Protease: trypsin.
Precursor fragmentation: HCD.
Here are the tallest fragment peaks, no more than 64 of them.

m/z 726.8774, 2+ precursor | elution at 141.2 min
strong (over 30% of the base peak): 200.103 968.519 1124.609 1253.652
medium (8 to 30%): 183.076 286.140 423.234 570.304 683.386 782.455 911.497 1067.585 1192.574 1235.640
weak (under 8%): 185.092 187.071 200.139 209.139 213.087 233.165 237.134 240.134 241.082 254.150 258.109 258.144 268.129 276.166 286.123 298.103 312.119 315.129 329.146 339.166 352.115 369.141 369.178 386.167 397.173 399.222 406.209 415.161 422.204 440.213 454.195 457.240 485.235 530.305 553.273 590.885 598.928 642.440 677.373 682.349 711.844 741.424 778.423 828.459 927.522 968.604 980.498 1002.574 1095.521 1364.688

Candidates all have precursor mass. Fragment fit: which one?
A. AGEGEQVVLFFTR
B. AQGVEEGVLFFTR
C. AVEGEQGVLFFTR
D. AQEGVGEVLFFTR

AQEGVGEVLFFTR, option D. How many b and y ions does each candidate match? 7 for A, 9 for B, 5 for C and 14 for D.

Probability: 0.99
Identified fragments: b2-NH3 at 183.08, internal EG at 187.07, b2 at 200.10, internal QE at 258.11, internal EGV-H2O at 268.13, y2 at 276.17, internal EGV at 286.14, b3-NH3 at 312.12, internal QEG at 315.13, b3 at 329.15, b4-NH3 at 369.14, b4 at 386.17, internal GEVL at 399.22, y3-NH3 at 406.21, y3 at 423.23, a5 at 457.24, b5 at 485.24, y4-NH3 at 553.27, y4 at 570.30, y12-H2O 2+ at 682.35, y5 at 683.39, y6 at 782.46, y7 at 911.50, y8 at 968.52, y9 at 1067.59, y10 at 1124.61, y11-H2O at 1235.64, y11 at 1253.65, y12-NH3 at 1364.69